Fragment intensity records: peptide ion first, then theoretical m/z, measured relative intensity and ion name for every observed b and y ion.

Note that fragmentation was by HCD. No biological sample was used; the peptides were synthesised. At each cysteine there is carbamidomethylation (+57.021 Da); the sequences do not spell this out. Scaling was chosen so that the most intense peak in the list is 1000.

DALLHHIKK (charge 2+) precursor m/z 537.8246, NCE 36
1) 147.113 | 1000 y1
2) 662.410 | 841 y5
3) 187.071 | 812 b2
4) 525.351 | 771 y4
5) 300.155 | 664 b3
6) 775.494 | 633 y6
7) 687.357 | 623 b6
8) 550.298 | 523 b5
9) 275.208 | 508 y2
10) 800.441 | 339 b7
11) 444.793 | 229 y7++
12) 888.578 | 113 y7
13) 928.536 | 99 b8
14) 388.292 | 96 y3
15) 331.708 | 92 y5++

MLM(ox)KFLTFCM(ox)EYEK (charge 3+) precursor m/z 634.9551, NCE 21
1) 829.867 | 1000 y12++
2) 886.409 | 708 y13++
3) 875.327 | 439 y6
4) 511.702 | 299 y7++
5) 1022.396 | 284 y7
6) 245.132 | 280 b2
7) 881.462 | 178 b7
8) 562.225 | 172 y8++
9) 147.113 | 146 y1
10) 756.349 | 143 y11++
11) 780.415 | 139 b6
12) 441.235 | 134 b7++
13) 1123.443 | 125 y8
14) 438.167 | 116 y6++
15) 514.769 | 69 b8++
16) 715.297 | 67 y5
17) 878.876 | 62 b13++
18) 1028.531 | 55 b8
19) 594.784 | 44 b9++
20) 392.167 | 43 b3
21) 390.711 | 42 b6++

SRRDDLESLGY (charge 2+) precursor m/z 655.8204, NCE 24
1) 630.295 | 1000 b5
2) 436.715 | 758 b7++
3) 681.345 | 650 y6
4) 536.773 | 593 b9++
5) 565.283 | 542 b10++
6) 515.268 | 310 b4
7) 480.231 | 273 b8++
8) 239.103 | 273 y2
9) 315.651 | 213 b5++
10) 439.219 | 185 y4
11) 796.372 | 113 y7
12) 612.304 | 101 y10++
13) 182.081 | 93 y1
14) 400.242 | 84 b3
15) 568.261 | 80 y5
16) 352.187 | 79 y3
17) 743.379 | 76 b6
18) 372.193 | 51 b6++
19) 244.140 | 26 b2

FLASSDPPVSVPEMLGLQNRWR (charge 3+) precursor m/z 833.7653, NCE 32
1) 940.004 | 1000 y16++
2) 261.160 | 170 b2
3) 891.478 | 115 y15++
4) 1120.068 | 79 y20++
5) 332.197 | 57 b3
6) 793.417 | 51 y13++
7) 700.367 | 50 y11++
8) 1084.549 | 49 y19++
9) 1041.033 | 24 y18++
10) 842.951 | 22 y14++
11) 997.517 | 19 y17++
12) 621.288 | 18 b6
13) 175.119 | 16 y1
14) 419.229 | 16 b4
15) 749.901 | 15 y12++
16) 587.319 | 12 y9++
17) 1399.726 | 12 y11
18) 361.198 | 7 y2
19) 1173.631 | 6 y9
20) 506.261 | 4 b5

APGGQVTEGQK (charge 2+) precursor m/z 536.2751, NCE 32
1) 500.757 | 1000 y10++
2) 903.453 | 360 y9
3) 562.283 | 116 y5
4) 661.352 | 93 y6
5) 846.432 | 82 y8
6) 332.193 | 82 y3
7) 169.097 | 82 b2
8) 147.113 | 50 y1
9) 461.235 | 38 y4
10) 1000.506 | 36 y10
11) 789.410 | 25 y7
12) 510.267 | 21 b6
13) 226.119 | 21 b3
14) 411.199 | 18 b5
15) 283.140 | 18 b4
16) 740.357 | 15 b8
17) 925.437 | 9 b10
18) 275.171 | 8 y2
19) 611.315 | 7 b7
20) 797.379 | 5 b9
21) 452.230 | 3 y9++

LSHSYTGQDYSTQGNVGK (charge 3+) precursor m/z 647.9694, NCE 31
1) 790.405 | 1000 y8
2) 989.432 | 643 b9
3) 703.373 | 581 y7
4) 474.267 | 579 y5
5) 495.220 | 406 b9++
6) 204.134 | 357 y2
7) 602.326 | 349 y6
8) 689.325 | 243 b6
9) 953.469 | 240 y9
10) 1068.496 | 227 y10
11) 874.405 | 176 b8
12) 303.203 | 165 y3
13) 588.278 | 142 b5
14) 746.347 | 141 b7
15) 147.113 | 130 y1
16) 425.214 | 111 b4
17) 338.182 | 96 b3
18) 417.246 | 95 y4
19) 437.706 | 90 b8++
20) 1152.496 | 82 b10
21) 352.190 | 81 y7++
22) 620.267 | 76 b11++
23) 477.238 | 53 y9++
24) 201.123 | 52 b2
25) 373.677 | 35 b7++
26) 301.666 | 33 y6++
27) 576.751 | 26 b10++
28) 627.291 | 23 y12++

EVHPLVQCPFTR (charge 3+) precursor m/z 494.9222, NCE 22
1) 520.288 | 1000 y4
2) 402.224 | 401 b7++
3) 803.441 | 345 b7
4) 680.318 | 287 y5
5) 260.648 | 228 y4++
6) 675.382 | 224 b6
7) 482.239 | 110 b8++
8) 576.314 | 90 b5
9) 340.663 | 70 y5++
10) 175.119 | 65 y1
11) 404.692 | 56 y6++
12) 559.295 | 44 y9++
13) 366.177 | 39 b3
14) 229.118 | 38 b2
15) 963.472 | 38 b8
16) 808.377 | 33 y6
17) 627.824 | 32 y10++

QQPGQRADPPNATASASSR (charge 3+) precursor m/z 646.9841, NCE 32
1) 841.914 | 1000 y17++
2) 1058.522 | 546 y11
3) 864.417 | 345 y9
4) 529.765 | 308 y11++
5) 257.124 | 185 b2
6) 578.289 | 176 y6
7) 679.337 | 168 y7
8) 432.712 | 157 y9++
9) 507.252 | 149 y5
10) 881.422 | 102 b8
11) 961.470 | 99 y10
12) 750.374 | 86 y8
13) 481.239 | 81 y10++
14) 905.943 | 66 y18++
15) 411.199 | 35 b4
16) 420.220 | 35 y4
17) 839.401 | 28 b17++
18) 349.183 | 22 y3
19) 354.177 | 21 b3
20) 441.215 | 15 b8++